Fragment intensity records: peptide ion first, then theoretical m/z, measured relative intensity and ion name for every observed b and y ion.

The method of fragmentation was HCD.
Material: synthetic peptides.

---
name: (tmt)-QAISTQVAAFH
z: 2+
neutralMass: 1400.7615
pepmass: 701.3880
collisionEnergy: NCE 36
mz_values: [156.077, 303.145, 358.229, 374.182, 429.266, 445.219, 542.350, 544.288, 629.382, 730.430, 858.488, 957.557, 1028.594, 1099.631, 1246.699]
intensity_values: [100, 27, 12, 9, 19, 6, 22, 2, 14, 11, 33, 14, 17, 14, 5]
label: ["y1+", "y2+", "b1+", "y3+", "b2+", "y4+", "b3+", "y5+", "b4+", "b5+", "b6+", "b7+", "b8+", "b9+", "b10+"]

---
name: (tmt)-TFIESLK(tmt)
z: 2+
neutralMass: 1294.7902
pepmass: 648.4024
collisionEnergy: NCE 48
mz_values: [331.218, 376.276, 478.286, 489.360, 576.392, 591.370, 705.434, 720.413, 807.445, 818.518, 920.529, 965.587]
intensity_values: [100, 70, 98, 24, 43, 39, 26, 51, 27, 11, 4, 8]
label: ["b1+", "y1+", "b2+", "y2+", "y3+", "b3+", "y4+", "b4+", "b5+", "y5+", "b6+", "y6+"]

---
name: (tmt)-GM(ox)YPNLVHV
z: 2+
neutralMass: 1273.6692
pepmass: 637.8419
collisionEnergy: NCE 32
mz_values: [255.145, 354.214, 434.227, 467.298, 579.302, 597.290, 678.393, 808.386, 921.470, 1020.539]
intensity_values: [100, 8, 3, 1, 12, 12, 1, 16, 21, 30]
label: ["y2+", "y3+", "b2+", "y4+", "b8++", "b3+", "y6+", "b5+", "b6+", "b7+"]

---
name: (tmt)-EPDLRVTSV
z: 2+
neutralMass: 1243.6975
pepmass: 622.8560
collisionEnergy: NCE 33
mz_values: [205.118, 306.166, 359.213, 420.742, 456.266, 470.277, 520.801, 564.317, 571.292, 674.420, 684.377, 886.499]
intensity_values: [5, 2, 32, 10, 2, 1, 3, 4, 100, 95, 3, 20]
label: ["y2+", "y3+", "b1+", "b5++", "b2+", "b6++", "b7++", "b8++", "b3+", "y6+", "b4+", "y8+"]

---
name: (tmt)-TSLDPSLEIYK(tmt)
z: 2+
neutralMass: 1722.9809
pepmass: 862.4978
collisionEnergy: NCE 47
mz_values: [331.218, 376.276, 418.250, 531.334, 539.339, 646.361, 652.423, 743.414, 781.466, 830.446, 894.550, 943.530, 981.582, 1072.572, 1078.635]
intensity_values: [57, 45, 72, 20, 33, 100, 11, 3, 4, 10, 2, 3, 1, 3, 4]
label: ["b1+", "y1+", "b2+", "b3+", "y2+", "b4+", "y3+", "b5+", "y4+", "b6+", "y5+", "b7+", "y6+", "b8+", "y7+"]

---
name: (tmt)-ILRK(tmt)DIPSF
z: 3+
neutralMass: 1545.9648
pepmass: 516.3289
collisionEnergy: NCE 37
mz_values: [166.086, 253.118, 306.723, 343.254, 350.171, 456.338, 463.255, 542.866, 599.408, 602.866, 691.450]
intensity_values: [12, 16, 4, 16, 52, 4, 16, 100, 12, 8, 8]
label: ["y1+", "y2+", "b3++", "b1+", "y3+", "b2+", "y4+", "b5++", "b6++", "y8++", "b8++"]

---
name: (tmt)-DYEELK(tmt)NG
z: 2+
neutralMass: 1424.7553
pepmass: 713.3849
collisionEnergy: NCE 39
mz_values: [345.197, 508.260, 547.340, 618.847, 637.303, 660.424, 675.869, 766.346, 789.467, 879.430, 918.509, 1081.573]
intensity_values: [100, 26, 35, 19, 48, 25, 11, 81, 15, 31, 9, 18]
label: ["b1+", "b2+", "y3+", "b6++", "b3+", "y4+", "b7++", "b4+", "y5+", "b5+", "y6+", "y7+"]

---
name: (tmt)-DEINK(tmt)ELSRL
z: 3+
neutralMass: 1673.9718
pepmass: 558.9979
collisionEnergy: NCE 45
mz_values: [132.102, 288.203, 345.197, 375.235, 474.240, 487.813, 488.319, 529.816, 544.835, 587.324, 594.337, 617.362, 650.879, 665.898, 694.395, 701.367, 1088.662]
intensity_values: [8, 12, 95, 45, 100, 3, 29, 53, 16, 32, 63, 8, 11, 11, 22, 21, 1]
label: ["y1+", "y2+", "b1+", "y3+", "b2+", "y6++", "y4+", "b5++", "y7++", "b3+", "b6++", "y5+", "b7++", "y9++", "b8++", "b4+", "y7+"]

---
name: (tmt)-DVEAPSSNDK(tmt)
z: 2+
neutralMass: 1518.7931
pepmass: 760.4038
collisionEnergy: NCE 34
mz_values: [345.197, 376.276, 438.735, 444.266, 491.303, 573.308, 605.346, 644.345, 692.378, 779.410, 828.430, 876.462, 915.462, 947.500, 1029.505, 1076.542, 1144.532, 1175.611]
intensity_values: [54, 100, 4, 28, 8, 87, 4, 84, 13, 7, 6, 86, 5, 38, 4, 18, 34, 18]
label: ["b1+", "y1+", "y6++", "b2+", "y2+", "b3+", "y3+", "b4+", "y4+", "y5+", "b6+", "y6+", "b7+", "y7+", "b8+", "y8+", "b9+", "y9+"]

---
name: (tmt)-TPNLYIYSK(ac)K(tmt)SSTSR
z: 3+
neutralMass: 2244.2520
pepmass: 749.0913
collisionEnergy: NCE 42
mz_values: [175.119, 262.151, 331.218, 363.199, 447.764, 450.231, 532.817, 537.263, 542.314, 576.333, 655.398, 657.864, 714.406, 795.938, 818.461, 852.480, 894.521, 909.502, 931.545, 958.028, 1064.626, 1094.608, 1151.658, 1314.721, 1427.806, 1590.869]
intensity_values: [35, 10, 100, 8, 4, 13, 4, 18, 64, 6, 68, 12, 9, 7, 38, 5, 8, 4, 11, 23, 5, 3, 16, 25, 15, 9]
label: ["y1+", "y2+", "b1+", "y3+", "y6++", "y4+", "y7++", "y5+", "b3+", "y8++", "b4+", "y9++", "y10++", "y11++", "b5+", "y12++", "y6+", "y13++", "b6+", "y14++", "y7+", "b7+", "y8+", "y9+", "y10+", "y11+"]

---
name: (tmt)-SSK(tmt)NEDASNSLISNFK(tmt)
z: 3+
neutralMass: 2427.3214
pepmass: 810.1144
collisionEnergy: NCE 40
mz_values: [317.202, 376.276, 381.250, 404.234, 438.271, 502.792, 523.344, 560.306, 595.825, 637.387, 639.341, 696.362, 724.419, 739.878, 761.492, 796.420, 837.503, 852.962, 896.478, 950.587, 953.500, 1004.578, 1037.619, 1119.605, 1151.662, 1190.642, 1238.694, 1277.674, 1309.731, 1391.717, 1478.749]
intensity_values: [10, 54, 3, 4, 3, 11, 30, 100, 18, 22, 21, 52, 66, 42, 2, 12, 28, 3, 2, 7, 1, 4, 7, 18, 3, 4, 4, 4, 5, 4, 3]
label: ["b1+", "y1+", "b3++", "b2+", "b4++", "b5++", "y2+", "b6++", "b7++", "y3+", "b8++", "b9++", "y4+", "b10++", "b3+", "b11++", "y5+", "b12++", "b13++", "y6+", "b14++", "b5+", "y7+", "b6+", "y8+", "b7+", "y9+", "b8+", "y10+", "b9+", "b10+"]

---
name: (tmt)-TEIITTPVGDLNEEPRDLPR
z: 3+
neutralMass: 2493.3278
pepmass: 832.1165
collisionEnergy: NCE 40
mz_values: [175.119, 272.172, 328.696, 331.218, 377.222, 385.256, 441.743, 460.260, 500.283, 506.265, 563.286, 573.345, 619.828, 656.384, 677.341, 686.429, 705.852, 753.437, 787.476, 803.913, 882.479, 888.524, 904.961, 961.503, 1011.522, 1018.045, 1055.547, 1082.566, 1084.645, 1125.565, 1141.667, 1160.615, 1238.649, 1256.694, 1353.676, 1410.697, 1509.766, 1606.818]
intensity_values: [51, 27, 1, 22, 56, 90, 7, 100, 15, 3, 4, 100, 44, 1, 1, 55, 3, 20, 32, 14, 3, 23, 4, 7, 3, 3, 8, 8, 3, 5, 1, 2, 7, 7, 3, 2, 2, 4]
label: ["y1+", "y2+", "y5++", "b1+", "y6++", "y3+", "y7++", "b2+", "y4+", "y8++", "y9++", "b3+", "y10++", "y5+", "y11++", "b4+", "y12++", "y6+", "b5+", "y14++", "y7+", "b6+", "y16++", "y17++", "y8+", "y18++", "b17++", "y19++", "b8+", "y9+", "b9+", "b19++", "y10+", "b10+", "y11+", "y12+", "y13+", "y14+"]

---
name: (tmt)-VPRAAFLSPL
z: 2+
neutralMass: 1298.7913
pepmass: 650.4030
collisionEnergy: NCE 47
mz_values: [132.102, 229.155, 316.187, 329.239, 362.737, 426.291, 436.271, 492.813, 536.329, 582.393, 653.430, 724.467, 871.535, 971.567, 984.619, 1071.651]
intensity_values: [2, 100, 6, 64, 9, 2, 12, 4, 2, 4, 1, 4, 7, 4, 2, 1]
label: ["y1+", "y2+", "y3+", "b1+", "b5++", "b2+", "b6++", "b7++", "b8++", "b3+", "b4+", "b5+", "b6+", "y9+", "b7+", "b8+"]

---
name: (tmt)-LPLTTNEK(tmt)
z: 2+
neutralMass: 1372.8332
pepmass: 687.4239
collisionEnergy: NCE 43
mz_values: [343.254, 376.276, 440.307, 505.318, 516.300, 553.391, 619.361, 654.439, 720.409, 755.486, 821.457, 869.529, 934.541, 998.572, 1031.593]
intensity_values: [100, 50, 9, 19, 1, 9, 19, 5, 20, 2, 21, 2, 6, 1, 36]
label: ["b1+", "y1+", "b2+", "y2+", "y7++", "b3+", "y3+", "b4+", "y4+", "b5+", "y5+", "b6+", "y6+", "b7+", "y7+"]